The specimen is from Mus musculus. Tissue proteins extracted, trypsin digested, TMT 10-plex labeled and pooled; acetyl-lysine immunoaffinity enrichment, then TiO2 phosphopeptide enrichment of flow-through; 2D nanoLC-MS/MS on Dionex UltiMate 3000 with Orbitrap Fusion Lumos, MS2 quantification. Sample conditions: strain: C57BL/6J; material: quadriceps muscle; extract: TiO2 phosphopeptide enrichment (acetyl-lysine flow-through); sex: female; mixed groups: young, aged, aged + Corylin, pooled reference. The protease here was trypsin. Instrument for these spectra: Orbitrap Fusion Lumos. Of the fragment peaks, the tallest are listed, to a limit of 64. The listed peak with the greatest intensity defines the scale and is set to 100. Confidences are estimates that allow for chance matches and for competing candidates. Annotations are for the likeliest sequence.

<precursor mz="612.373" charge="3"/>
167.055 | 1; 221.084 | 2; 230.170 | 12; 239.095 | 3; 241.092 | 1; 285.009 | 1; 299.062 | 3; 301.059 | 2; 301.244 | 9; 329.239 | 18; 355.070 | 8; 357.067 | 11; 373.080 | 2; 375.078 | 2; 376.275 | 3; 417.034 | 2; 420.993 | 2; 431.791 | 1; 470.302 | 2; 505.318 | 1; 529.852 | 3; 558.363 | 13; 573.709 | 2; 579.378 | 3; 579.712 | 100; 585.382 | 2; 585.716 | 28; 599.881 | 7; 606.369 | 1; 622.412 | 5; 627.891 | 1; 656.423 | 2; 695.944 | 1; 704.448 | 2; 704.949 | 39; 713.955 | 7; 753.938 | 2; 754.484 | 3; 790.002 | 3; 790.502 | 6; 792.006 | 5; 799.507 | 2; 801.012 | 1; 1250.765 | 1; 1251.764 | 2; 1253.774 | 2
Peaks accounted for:
230.17  cleaved tag
301.24  a1
329.24  b1
376.28  y1
431.79  y3++
505.32  y2
529.85  y5++
558.36  y6++
579.71  p-H3PO4+++
599.88  y7-H3PO4++
606.37  p-H2O+++
622.41  b4-H3PO4
656.42  y8-H3PO4++
704.95  y9-H3PO4++
753.94  y9++
ID: (+229.16)-VPLT(+79.97)GPVK(+229.16)EK(+229.16) (99%)
PTMs: a TMT 6/10/11-plex tag on the N-terminus, phosphorylation on T4, a TMT 6/10/11-plex tag on K8 and a TMT 6/10/11-plex tag on K10 | Elemental formula: C73[13C]12H147N15[15N]3O23P | Intensity explained: 66% | Organism: Mus musculus | Observed mass: 1834.097 Da | Residues the ladder does not order: P2-T4, P6-V7